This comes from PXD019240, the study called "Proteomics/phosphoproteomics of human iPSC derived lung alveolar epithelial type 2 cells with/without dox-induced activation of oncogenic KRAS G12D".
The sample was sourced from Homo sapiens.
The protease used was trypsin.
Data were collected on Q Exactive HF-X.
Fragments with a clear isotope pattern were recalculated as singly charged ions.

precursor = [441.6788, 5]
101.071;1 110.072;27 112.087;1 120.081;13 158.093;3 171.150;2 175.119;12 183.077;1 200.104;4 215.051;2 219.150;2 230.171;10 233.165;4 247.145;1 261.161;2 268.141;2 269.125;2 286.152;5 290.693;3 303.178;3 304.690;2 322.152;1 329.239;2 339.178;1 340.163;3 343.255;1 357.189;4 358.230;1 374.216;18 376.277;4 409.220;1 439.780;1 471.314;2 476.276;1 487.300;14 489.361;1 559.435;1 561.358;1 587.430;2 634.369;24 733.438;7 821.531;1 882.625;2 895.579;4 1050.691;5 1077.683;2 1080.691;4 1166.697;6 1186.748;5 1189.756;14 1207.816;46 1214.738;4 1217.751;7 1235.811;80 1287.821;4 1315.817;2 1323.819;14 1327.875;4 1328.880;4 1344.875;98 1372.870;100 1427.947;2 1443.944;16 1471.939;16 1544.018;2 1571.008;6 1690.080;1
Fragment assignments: y1 (175.119) | y2 (303.178) | y3 (374.216) | y4 (487.300) | y5 (634.369) | y6 (733.438) | b1 (587.430) | b3 (821.531) | b4^2 (439.780) | b5 (1235.811) | b6 (1372.870) | b7 (1471.939) | b8 (1571.008) | y1-NH3 (158.093) | y2-NH3 (286.152) | y3-NH3 (357.189) | a1 (559.435) | a5 (1207.816) | a6 (1344.875) | a7 (1443.944) | int(AQ) (200.104) | int(VF-CO) (219.150) | int(FI-CO) (233.165) | int(VF) (247.145) | int(FI) (261.161) | immonium Q (101.071) | immonium H (110.072) | immonium R-NH3 (112.087) | immonium F (120.081) | tag ion (230.171)
Interpretation: [+229.1629]-K[+229.1629]FSGK[+229.1629]HVVFIAQR
Conf.: 0.99
Modified residues: a TMT 6/10/11-plex tag on the N-terminus, a TMT 6/10/11-plex tag on K1 and a TMT 6/10/11-plex tag on K5 | Mass error: +0.6 ppm | Explained intensity: 81% | Bonds covered: 11 of 12 | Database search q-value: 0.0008 | Stretches of unproven order: F2-S3